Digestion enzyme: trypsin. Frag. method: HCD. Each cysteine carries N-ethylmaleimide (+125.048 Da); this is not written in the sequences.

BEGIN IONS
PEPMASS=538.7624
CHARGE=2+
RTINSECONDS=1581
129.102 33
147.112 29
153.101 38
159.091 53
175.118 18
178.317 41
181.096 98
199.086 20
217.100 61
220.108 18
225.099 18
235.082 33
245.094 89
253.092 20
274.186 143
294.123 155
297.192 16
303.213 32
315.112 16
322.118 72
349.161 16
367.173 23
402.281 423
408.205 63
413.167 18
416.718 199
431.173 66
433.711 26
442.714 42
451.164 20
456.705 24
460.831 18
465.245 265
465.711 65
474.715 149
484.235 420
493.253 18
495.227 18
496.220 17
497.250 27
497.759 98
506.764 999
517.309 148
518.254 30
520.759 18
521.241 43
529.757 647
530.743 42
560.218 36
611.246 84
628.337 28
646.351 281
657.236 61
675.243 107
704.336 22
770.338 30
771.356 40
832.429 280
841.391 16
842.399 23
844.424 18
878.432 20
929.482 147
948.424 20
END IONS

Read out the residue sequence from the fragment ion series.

The 2+ precursor at m/z 538.7624 corresponds to a neutral mass of 1075.510 Da.

Take water plus a proton (19.018) as the start and read the y series from the C-terminus:
y1 147.112: +128.094 = K
y2 303.213: +156.101 = R
y3 402.281: +99.068 = V
y4 517.309: +115.028 = D
y5 646.351: +129.042 = E
y6 832.429: +186.078 = W
y7 929.482: +97.053 = P
The last y ion falls 147.04 short of MH+, which corresponds to M(+15.99)

b ions, from the N-terminus, starting at a proton (1.007):
b2 245.094: +244.087 = perhaps D + E, or M(+15.99) + P (order unknown)
b3 431.173: +186.079 = W
b4 560.218: +129.045 = E
b5 675.243: +115.025 = D
Beyond the last b ion, up to the whole peptide (MH+, less water): 383.26 = residues not identified by this step

The assignment is M(ox)PWEDVRK, and calculation gives its mass as 1075.512 Da.

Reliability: 99%
Ions assigned:
  147.112 y1
  303.213 y2
  402.281 y3
  517.309 y4
  646.351 y5
  832.429 y6
  416.718 y6^2+
  929.482 y7
  465.245 y7^2+
  245.094 b2
  431.173 b3
  560.218 b4
  675.243 b5
  465.711 b7^2+
  129.102 y1-18
  628.337 y5-18
  408.205 y6-17^2+
  181.096 b2-64
  367.173 b3-64
  413.167 b3-18
  496.220 b4-64
  611.246 b5-64
  657.236 b5-18
  456.705 b7-18^2+
  217.100 a2
  506.764 precursor-64^2+
  529.757 precursor-18^2+
  159.091 W immonium